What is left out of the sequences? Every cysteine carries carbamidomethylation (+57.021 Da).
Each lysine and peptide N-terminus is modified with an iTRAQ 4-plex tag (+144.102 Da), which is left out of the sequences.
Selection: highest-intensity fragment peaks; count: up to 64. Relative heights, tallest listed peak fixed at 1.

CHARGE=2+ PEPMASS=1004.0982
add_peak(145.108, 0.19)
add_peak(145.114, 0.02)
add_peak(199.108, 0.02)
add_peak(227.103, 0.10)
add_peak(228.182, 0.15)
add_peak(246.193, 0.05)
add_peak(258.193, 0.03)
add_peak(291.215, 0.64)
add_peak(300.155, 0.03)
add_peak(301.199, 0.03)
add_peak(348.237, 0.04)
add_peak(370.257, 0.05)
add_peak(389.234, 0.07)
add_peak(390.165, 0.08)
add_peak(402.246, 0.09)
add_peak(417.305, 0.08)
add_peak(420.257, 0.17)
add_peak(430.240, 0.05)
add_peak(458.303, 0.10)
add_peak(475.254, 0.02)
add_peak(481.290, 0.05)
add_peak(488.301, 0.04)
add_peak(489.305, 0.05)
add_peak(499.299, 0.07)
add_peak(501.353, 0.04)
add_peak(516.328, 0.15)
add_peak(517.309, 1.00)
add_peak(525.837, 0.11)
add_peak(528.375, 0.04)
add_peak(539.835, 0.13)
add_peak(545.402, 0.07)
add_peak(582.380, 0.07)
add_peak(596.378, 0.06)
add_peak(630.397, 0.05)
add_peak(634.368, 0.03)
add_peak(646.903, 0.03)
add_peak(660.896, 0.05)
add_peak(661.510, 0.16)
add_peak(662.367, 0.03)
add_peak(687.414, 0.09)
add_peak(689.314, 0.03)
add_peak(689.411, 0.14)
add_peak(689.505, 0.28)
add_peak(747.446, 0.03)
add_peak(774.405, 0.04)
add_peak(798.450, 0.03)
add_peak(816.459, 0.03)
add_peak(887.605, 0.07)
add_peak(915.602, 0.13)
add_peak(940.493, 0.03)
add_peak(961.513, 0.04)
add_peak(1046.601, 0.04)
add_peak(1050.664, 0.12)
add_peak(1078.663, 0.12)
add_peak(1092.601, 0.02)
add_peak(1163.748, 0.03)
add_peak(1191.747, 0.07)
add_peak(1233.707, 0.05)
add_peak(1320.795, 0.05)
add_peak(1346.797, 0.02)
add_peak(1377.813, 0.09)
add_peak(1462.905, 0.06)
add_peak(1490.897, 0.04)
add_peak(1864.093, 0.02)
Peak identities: 291.22 y1 | 420.26 y2 | 517.31 y3 | 630.40 y4 | 687.41 y5 | 816.46 y6 | 1092.60 y8 | 417.31 b1 | 689.51 b2 | 915.60 b4 | 1078.66 b5 | 1191.75 b6 | 596.38 b6++ | 1320.80 b7 | 660.90 b7++ | 1377.81 b8 | 689.41 b8++ | 1490.90 b9 | 402.25 y2-H2O | 499.30 y3-H2O | 798.45 y6-H2O | 661.51 a2 | 887.61 a4 | 1050.66 a5 | 1163.75 a6 | 1462.91 a9 | 199.11 int. PE-CO | 227.10 int. PE | 300.16 int. LEG | 370.26 int. KP | 390.17 int. PEY | 662.37 int. KPEY | 689.31 int. PEYLEG | 145.11 intact tag
Candidates:
#1 KKPEYLEGLPEK: 99%
Molecular formula: C82[13C]12H155N19[15N]4O24
Monoisotopic mass: 2006.1899 Da
Error: -4.0 ppm
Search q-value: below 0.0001
Neutral mass: 2006.182 Da
Order taken from the database: P3-E4

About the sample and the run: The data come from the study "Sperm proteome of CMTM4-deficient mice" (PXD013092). Organism: Mus musculus. The sample: material: sperm; itraq mix: Cmtm4 knockout and wild type. Protease used: trypsin. Acquisition was done on Q Exactive.